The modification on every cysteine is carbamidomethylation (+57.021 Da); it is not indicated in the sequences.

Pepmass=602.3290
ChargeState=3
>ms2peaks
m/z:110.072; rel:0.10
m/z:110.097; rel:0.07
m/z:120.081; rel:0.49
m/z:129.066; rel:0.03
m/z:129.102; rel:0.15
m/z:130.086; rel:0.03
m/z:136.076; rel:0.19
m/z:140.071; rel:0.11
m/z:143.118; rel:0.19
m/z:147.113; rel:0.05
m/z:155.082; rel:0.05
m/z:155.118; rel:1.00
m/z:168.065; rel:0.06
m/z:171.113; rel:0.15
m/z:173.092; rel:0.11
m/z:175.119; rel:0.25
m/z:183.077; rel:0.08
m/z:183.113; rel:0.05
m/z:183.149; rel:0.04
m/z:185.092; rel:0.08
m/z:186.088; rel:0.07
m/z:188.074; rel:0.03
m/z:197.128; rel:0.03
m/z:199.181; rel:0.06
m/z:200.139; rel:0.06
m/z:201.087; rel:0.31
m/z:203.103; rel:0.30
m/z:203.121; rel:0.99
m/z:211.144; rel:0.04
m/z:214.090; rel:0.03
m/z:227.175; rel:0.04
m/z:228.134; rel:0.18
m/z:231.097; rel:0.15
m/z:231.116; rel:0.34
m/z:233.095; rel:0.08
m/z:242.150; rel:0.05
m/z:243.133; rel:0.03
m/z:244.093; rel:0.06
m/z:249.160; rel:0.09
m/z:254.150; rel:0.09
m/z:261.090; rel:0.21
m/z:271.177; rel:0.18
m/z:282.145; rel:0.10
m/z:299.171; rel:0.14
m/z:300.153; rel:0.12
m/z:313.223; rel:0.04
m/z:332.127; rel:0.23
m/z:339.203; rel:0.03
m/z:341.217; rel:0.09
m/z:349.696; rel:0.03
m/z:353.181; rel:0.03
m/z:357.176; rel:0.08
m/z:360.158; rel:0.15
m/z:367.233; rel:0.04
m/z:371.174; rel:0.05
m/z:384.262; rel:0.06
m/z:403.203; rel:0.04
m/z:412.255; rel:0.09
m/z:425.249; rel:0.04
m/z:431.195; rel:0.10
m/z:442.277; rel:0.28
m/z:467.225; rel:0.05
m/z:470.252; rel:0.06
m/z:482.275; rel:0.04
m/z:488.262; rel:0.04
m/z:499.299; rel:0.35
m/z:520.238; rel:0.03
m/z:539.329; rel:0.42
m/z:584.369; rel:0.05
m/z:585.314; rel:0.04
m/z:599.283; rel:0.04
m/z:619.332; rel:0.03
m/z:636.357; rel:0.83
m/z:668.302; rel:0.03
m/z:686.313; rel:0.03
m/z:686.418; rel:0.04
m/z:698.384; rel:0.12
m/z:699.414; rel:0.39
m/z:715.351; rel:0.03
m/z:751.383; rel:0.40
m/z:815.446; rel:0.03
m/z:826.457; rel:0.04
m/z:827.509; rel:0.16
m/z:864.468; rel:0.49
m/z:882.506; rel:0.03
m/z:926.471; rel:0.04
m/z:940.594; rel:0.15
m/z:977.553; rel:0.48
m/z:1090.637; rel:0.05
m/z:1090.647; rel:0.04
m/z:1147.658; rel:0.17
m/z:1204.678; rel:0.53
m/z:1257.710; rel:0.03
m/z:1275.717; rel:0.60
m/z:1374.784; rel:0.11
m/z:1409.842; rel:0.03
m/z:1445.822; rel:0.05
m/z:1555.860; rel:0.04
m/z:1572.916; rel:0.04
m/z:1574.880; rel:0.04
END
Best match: VMEAVAGGLLLDHGPGLR - 99%
Modifications: none
Calculated monoisotopic mass: 1803.9665 Da
Precursor error: -0.8 ppm
Matched intensity: 61%
Bonds covered: 14 of 17
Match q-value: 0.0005
Residues the ladder does not order: V1-M2, P15-L17
Annotated peaks:
* 203.12 = a2+
* 636.36 = y6+
* 1275.72 = y13+
* 1204.68 = y12+
* 864.47 = y8+
* 977.55 = y9+
* 751.38 = y7+
* 499.30 = y5+
* 231.12 = b2+
* 201.09 = int(EA)
* 442.28 = y4+
* 175.12 = y1+
* 332.13 = int(MEA)
* 261.09 = int(ME)
* 143.12 = int(AV-CO)
* 228.13 = int(VAG)
* 271.18 = y2-NH3+
* 1147.66 = y11+
* 360.16 = b3+
* 171.11 = int(AV)
* 299.17 = int(AVAG)
* 300.15 = int(EAV)
* 1374.78 = y14+
* 173.09 = int(EA-CO)
* 431.20 = b4+
* 282.15 = int(EAV-H2O)
* 110.07 = H immonium
* 341.22 = int(GGLL)
* 183.08 = int(EA-H2O)
* 233.10 = int(ME-CO)
* 186.09 = int(AGG)
* 199.18 = int(LL-CO)
* 1090.64 = y10+
* 242.15 = int(AVA)
* 1445.82 = y15+
* 155.08 = int(GP)
* 227.18 = int(LL)
* 403.20 = a4+
* 482.28 = y5-NH3+
* 425.25 = y4-NH3+
* 619.33 = y6-NH3+
* 715.35 = b8+
* 1257.71 = y13-H2O+
* 129.07 = int(AG)

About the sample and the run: The study covers Spodoptera frugiperda and Trichoplusia ni. Recorded for this sample: strain: Sf21; material: cells; extract: tryptic peptides, high pH reversed-phase prefractionated; method: MaxQuant Andromeda peak list, HCD FTMS. The digesting enzyme was trypsin. Multiply charged fragments may be listed at their singly charged m/z, since the data were charge-deconvoluted.